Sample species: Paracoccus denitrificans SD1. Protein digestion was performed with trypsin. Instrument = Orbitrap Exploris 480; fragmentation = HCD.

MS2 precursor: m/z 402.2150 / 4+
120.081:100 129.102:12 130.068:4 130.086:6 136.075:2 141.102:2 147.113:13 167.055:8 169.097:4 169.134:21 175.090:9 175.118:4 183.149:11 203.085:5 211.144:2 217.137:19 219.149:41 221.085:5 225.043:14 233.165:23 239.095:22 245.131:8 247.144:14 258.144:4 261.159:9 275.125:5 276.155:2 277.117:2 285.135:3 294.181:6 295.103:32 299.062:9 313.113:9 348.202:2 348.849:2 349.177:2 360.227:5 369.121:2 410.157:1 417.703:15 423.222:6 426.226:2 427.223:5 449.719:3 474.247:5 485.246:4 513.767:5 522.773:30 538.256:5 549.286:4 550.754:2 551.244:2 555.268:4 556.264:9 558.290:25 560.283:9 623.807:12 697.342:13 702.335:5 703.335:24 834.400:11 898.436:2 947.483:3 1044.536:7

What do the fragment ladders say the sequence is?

Charge 4+ and m/z 402.2150 put the neutral mass of the precursor at 1604.831 Da.

y ladder (C-terminus first), start = water + proton (19.018):
y1 147.113: +128.095 = K
y2 276.155: +129.042 = E
y3 423.222: +147.067 = F
y4 560.283: +137.061 = H
y5 697.342: +137.059 = H
y6 834.400: +137.058 = H
y7 947.483: +113.083 = L/I
y8 1044.536: +97.053 = P
End of the y ladder to MH+: 561.30 = an unassigned stretch

Starting from a proton (1.007), the b series reads from the N-terminus:
b2 247.144: +246.137 = maybe F + V; order not shown
b3 360.227: +113.083 = L/I

Across the two ladders, b 360.227 to the complement of y 1044.536: 202.08 = maybe A + M, or C + V, or T + T; order not shown

These singly charged ions give only part of the sequence: <gap 246.137>L<gap 202.08>PLHHHFEK. Read L as L or I.

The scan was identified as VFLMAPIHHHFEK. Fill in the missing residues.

246.137: VF, 246.137 by calculation
202.08: MA, 202.078 by calculation
Total: 1604.829 Da calculated, 1604.831 Da from the precursor.

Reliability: high
What each peak is: immonium F 120.081, y1-H2O 129.102, y2-NH3²⁺ 130.068, y1-NH3 130.086, AP-CO internal 141.102, y1 147.113, AP internal 169.097, MA-CO internal 175.090, PI-CO internal 183.149, MA internal 203.085, PI internal 211.144, LM-CO internal 217.137, a2 219.149, FL-CO internal 233.165, LM internal 245.131, b2 247.144, y2-H2O 258.144, FL internal 261.159, HH internal 275.125, y2 276.155, FE internal 277.117, HF internal 285.135, PIH internal 348.202, y8³⁺ 348.849, y5²⁺ 349.177, b3 360.227, y6²⁺ 417.703, y3 423.222, y7²⁺ 474.247, y8-H2O²⁺ 513.767, y8²⁺ 522.773, y9-H2O²⁺ 549.286, y9²⁺ 558.290, y4 560.283, y10²⁺ 623.807, y5 697.342, y6 834.400, y7 947.483, y8 1044.536